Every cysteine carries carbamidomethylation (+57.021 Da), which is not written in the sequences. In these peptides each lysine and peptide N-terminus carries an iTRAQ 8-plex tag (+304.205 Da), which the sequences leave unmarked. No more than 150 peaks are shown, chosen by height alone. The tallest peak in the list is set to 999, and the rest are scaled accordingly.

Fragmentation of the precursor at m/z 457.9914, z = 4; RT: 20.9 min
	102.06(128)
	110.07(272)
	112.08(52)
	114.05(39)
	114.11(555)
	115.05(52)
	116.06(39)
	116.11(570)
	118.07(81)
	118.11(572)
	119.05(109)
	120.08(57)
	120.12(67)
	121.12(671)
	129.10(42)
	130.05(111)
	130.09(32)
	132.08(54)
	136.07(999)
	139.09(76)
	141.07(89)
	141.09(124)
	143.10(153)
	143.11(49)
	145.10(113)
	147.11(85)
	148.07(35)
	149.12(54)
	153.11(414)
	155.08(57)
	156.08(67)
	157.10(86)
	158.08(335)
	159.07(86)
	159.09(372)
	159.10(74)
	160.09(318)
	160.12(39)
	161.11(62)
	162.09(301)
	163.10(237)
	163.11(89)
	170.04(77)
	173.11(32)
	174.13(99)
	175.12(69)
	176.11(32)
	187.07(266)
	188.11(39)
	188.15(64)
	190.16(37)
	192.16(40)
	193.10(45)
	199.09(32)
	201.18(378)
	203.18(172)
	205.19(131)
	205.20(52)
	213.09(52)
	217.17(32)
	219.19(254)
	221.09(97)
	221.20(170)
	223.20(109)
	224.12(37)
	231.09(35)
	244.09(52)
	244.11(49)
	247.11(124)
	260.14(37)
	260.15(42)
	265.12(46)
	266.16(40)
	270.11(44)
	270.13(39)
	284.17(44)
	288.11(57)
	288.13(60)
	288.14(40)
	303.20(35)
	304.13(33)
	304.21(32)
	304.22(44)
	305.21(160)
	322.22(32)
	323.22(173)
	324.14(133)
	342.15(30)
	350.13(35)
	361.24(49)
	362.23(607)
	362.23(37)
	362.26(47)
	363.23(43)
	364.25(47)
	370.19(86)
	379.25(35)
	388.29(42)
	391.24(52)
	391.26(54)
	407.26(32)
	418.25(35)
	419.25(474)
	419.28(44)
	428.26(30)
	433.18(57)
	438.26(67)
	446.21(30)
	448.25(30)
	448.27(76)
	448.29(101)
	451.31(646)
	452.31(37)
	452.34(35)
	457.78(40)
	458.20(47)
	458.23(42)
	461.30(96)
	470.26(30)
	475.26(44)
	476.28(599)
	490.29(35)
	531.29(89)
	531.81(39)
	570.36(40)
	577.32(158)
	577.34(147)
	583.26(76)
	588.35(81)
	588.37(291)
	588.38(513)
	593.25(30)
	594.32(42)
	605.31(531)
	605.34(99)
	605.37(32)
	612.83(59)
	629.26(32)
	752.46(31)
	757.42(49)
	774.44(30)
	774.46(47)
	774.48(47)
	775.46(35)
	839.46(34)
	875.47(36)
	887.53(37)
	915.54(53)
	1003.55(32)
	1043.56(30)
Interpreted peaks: 451.31 (y1+ +K) | 588.38 (y2+ +H) | 774.46 (y3+ +W) | 438.26 (y4++ +T) | 531.29 (y6++ +GE) | 612.83 (y7++ +Y) | 362.23 (b1+ +G) | 419.25 (b2+ +G) | 476.28 (b3+ +G) | 605.31 (b4+ +E) | 757.42 (y3-NH3+) | 1043.56 (y6-H2O+) | 391.26 (a2+) | 448.29 (a3+) | 115.05 (internal-GG) | 187.07 (internal-GE) | 193.10 (internal-YG-CO) | 221.09 (internal-YG) | 244.09 (internal-GGE) | 324.14 (internal-WH) | 350.13 (internal-GEY) | 102.06 (E immonium) | 110.07 (H immonium) | 136.07 (Y immonium) | 159.09 (W immonium) | 305.21 (whole tag) | 114.11 (reporter) | 116.11 (reporter) | 118.11 (reporter) | 120.12 (reporter) | 121.12 (reporter) | 363.23 (b1+ iso1) | 452.31 (y1+ iso1) | 775.46 (y3+ iso1)
ID: GGGEYGETWHK
Confidence: secure, 99%
Modified residues: only the fixed ones; Calculated mass: 1827.9365 Da; Mass error: -0.0 ppm; Intensity explained: 50%; Backbone bonds with an ion: 9 of 10; Precursor neutral mass: 1827.936 Da; Residues the ladder does not order: G6-E7

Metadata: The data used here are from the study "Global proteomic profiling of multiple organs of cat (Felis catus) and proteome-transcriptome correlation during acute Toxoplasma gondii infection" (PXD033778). Source species: Felis catus. Peptides were generated by digestion with trypsin. The instrument in this experiment was TripleTOF 5600.